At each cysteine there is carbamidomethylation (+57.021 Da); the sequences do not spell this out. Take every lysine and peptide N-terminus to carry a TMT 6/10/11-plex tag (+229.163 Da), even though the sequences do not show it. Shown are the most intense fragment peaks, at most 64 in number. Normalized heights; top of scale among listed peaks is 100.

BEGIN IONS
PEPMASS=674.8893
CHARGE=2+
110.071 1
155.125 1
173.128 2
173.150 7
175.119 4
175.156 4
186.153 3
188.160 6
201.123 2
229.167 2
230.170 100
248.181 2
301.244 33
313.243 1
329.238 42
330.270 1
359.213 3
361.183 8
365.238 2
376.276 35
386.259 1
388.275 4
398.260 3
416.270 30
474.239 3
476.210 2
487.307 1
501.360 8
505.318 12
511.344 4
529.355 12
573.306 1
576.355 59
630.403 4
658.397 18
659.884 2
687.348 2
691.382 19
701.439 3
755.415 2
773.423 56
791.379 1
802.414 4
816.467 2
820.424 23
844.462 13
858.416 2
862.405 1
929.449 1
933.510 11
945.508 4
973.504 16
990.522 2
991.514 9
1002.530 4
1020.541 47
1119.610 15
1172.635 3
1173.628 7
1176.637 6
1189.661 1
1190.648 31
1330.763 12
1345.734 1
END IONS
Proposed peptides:
1. VSIEDAEK (0.99)
Mods: only the fixed ones
Elemental formula: C53[13C]8H103N11[15N]2O20
Intensity explained: 79%
Cleavages seen: 7 of 7
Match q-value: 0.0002
Measured neutral mass: 1347.764 Da
Order taken from the database: none
Identified fragments:
173.128,internal SI-CO
201.123,internal SI
230.170,whole tag
301.244,a(1)+
329.238,b(1)+
376.276,y(1)+
388.275,a(2)+
398.260,b(2)-H2O+
416.270,b(2)+
487.307,y(2)-H2O+
501.360,a(3)+
505.318,y(2)+
511.344,b(3)-H2O+
529.355,b(3)+
576.355,y(3)+
630.403,a(4)+
658.397,b(4)+
691.382,y(4)+
755.415,b(5)-H2O+
773.423,b(5)+
802.414,y(5)-H2O+
816.467,a(6)+
820.424,y(5)+
844.462,b(6)+
933.510,y(6)+
945.508,a(7)+
973.504,b(7)+
1002.530,y(7)-H2O+
1020.541,y(7)+

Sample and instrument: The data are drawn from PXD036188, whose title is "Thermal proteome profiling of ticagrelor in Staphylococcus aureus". This one is from Staphylococcus aureus. Conditions of this sample: tmt mix: ticagrelor doses and temperatures (2D thermal proteome profiling). Digestion: trypsin. Analysis was carried out on Q Exactive.